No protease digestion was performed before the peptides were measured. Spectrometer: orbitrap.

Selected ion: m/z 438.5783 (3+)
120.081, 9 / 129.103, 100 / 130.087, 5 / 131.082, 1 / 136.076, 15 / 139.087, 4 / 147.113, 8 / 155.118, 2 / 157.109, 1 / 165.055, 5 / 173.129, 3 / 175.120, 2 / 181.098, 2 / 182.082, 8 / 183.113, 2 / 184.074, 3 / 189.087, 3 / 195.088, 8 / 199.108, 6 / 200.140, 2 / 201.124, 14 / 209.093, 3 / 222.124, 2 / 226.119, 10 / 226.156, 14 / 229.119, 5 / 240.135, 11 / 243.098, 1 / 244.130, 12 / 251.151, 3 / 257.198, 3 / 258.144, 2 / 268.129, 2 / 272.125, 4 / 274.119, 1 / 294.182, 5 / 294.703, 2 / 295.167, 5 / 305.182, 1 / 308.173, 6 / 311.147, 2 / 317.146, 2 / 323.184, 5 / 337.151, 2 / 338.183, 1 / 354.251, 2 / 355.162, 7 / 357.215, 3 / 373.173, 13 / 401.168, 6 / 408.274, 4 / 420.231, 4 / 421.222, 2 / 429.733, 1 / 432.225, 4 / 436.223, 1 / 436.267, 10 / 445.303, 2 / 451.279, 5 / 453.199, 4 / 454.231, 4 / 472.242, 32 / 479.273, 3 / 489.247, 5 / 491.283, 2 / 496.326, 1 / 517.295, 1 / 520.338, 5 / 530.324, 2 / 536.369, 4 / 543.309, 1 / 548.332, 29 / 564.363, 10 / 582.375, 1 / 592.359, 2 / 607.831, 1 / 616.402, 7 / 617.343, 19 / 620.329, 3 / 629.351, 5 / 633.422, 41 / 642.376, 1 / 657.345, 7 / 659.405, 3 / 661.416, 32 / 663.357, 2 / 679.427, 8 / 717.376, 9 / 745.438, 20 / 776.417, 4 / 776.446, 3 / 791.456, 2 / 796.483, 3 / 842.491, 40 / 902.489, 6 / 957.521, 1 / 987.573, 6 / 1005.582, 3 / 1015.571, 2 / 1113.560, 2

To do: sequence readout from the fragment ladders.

The precursor m/z of 438.5783 at charge 3+ translates to a neutral mass of 1312.713 Da.

Start at 19.018 (water plus a proton) and follow the y series from the C-terminus:
y1 182.082: +163.064 = Y
y2 295.167: +113.085 = L/I
y3 432.225: +137.058 = H
y4 489.247: +57.022 = G
y5 617.343: +128.096 = K
y6 745.438: +128.095 = K
y7 842.491: +97.053 = P
y8 957.521: +115.030 = D
MH+ minus the last y ion: 356.20 = a gap, left open

b series | from N-terminus | start H+ (1.007):
b2 229.119: +228.112 = a gap (could be D + L/I, or E + V, or M + P, in either order)
b3 357.215: +128.096 = K
b4 472.242: +115.027 = D

Result: [gap 228.112]KDPKKGHLY, incomplete where a mass is shown. Any L could be I.

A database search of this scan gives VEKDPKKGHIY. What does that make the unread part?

228.112 = VE (calculated 228.111)
Whole peptide: calculated 1312.714 Da, measured 1312.713.

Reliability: 99%
Matched peaks: [(182.082, "y1"), (295.167, "y2"), (432.225, "y3"), (489.247, "y4"), (617.343, "y5"), (745.438, "y6"), (842.491, "y7"), (957.521, "y8"), (543.309, "y9 2+"), (607.831, "y10 2+"), (229.119, "b2"), (357.215, "b3"), (472.242, "b4"), (454.231, "b4-H2O"), (201.124, "a2"), (308.173, "int(GHI)"), (323.184, "int(KGH)"), (354.251, "int(PKK)"), (355.162, "int(EKD-H2O)"), (373.173, "int(EKD)"), (436.267, "int(KGHI)"), (451.279, "int(KKGH)"), (548.332, "int(PKKGH)"), (661.416, "int(PKKGHI)"), (136.076, "Imm-Y")]